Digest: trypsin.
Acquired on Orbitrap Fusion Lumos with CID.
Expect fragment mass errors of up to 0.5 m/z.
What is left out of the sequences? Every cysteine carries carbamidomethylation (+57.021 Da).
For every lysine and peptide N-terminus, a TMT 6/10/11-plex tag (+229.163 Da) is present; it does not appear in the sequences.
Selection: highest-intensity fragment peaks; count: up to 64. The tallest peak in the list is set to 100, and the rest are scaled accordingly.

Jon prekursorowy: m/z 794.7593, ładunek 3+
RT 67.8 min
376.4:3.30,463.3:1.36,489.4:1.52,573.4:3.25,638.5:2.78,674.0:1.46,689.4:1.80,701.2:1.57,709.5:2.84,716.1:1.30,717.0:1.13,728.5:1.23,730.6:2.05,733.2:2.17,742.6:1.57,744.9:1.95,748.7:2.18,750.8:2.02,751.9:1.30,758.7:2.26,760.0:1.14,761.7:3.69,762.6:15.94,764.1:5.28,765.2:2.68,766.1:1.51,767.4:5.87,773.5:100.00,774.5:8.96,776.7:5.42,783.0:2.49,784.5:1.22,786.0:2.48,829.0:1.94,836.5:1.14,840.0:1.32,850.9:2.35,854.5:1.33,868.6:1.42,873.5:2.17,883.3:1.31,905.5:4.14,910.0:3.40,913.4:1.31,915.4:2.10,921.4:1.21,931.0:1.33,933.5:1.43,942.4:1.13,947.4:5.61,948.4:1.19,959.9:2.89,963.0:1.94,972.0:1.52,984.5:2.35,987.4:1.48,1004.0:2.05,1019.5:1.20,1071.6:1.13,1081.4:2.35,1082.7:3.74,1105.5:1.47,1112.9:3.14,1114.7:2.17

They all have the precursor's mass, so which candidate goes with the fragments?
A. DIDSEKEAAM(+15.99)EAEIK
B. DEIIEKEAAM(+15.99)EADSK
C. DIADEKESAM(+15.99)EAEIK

Answer: A
b and y ions matched: 14 for A, 5 for B and 12 for C.

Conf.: almost certain
Peak identities: {"y1": 376.4, "b3": 573.4, "b7++": 638.5, "b9++": 709.5, "b10++": 783.0, "y12++": 905.5, "b14++": 1004.0}